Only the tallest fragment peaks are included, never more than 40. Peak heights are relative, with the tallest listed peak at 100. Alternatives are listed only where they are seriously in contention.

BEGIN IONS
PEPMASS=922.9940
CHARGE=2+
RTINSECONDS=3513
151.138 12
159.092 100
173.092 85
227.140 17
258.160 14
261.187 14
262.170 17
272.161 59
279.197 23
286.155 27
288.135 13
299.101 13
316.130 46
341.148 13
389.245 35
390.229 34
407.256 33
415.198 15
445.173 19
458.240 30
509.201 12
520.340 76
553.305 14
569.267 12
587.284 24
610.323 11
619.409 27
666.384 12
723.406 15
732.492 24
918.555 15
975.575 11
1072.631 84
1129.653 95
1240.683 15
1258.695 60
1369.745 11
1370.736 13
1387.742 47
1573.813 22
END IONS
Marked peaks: 151.138 (y1), 279.197 (y2), 407.256 (y3), 520.340 (y4), 619.409 (y5), 732.492 (y6), 918.555 (y8), 975.575 (y9), 1072.631 (y10), 1129.653 (y11), 1258.695 (y12), 1387.742 (y13), 1573.813 (y14), 173.092 (b2), 272.161 (b3), 458.240 (b4), 587.284 (b5), 261.187 (y2-H2O), 262.170 (y2-NH3), 389.245 (y3-H2O), 390.229 (y3-NH3), 1240.683 (y12-H2O), 569.267 (b5-H2O), 258.160 (internal VW-CO), 286.155 (internal VW), 288.135 (internal WE-CO), 316.130 (internal WE), 341.148 (internal EGPG), 415.198 (internal VWE), 445.173 (internal WEE), 159.092 (W immonium)
Putative peptide: TAVWEEGPGGELVIQQK(+4.03)
Probability: 99%
Formula: C82H125[2H]4N21O27
Monoisotopic mass: 1843.9618 Da
Mass error: +6.3 ppm
Share of listed intensity explained: 90%
Bonds covered: 14 of 16
Protein: GTPase Era, mitochondrial (ERAL1, O75616)
Order taken from the database: T1-A2, G10-E11

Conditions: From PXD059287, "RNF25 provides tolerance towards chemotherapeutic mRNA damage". The sample was prepared from Homo sapiens. Sample conditions: strain: HAP1; material: cells; dose: 5 µM; time: 4 hours; extract: diGly (ubiquitin remnant) peptide enrichment. Proteins were proteolysed with trypsin. The instrument in this experiment was Q Exactive Plus; ions were fragmented by HCD.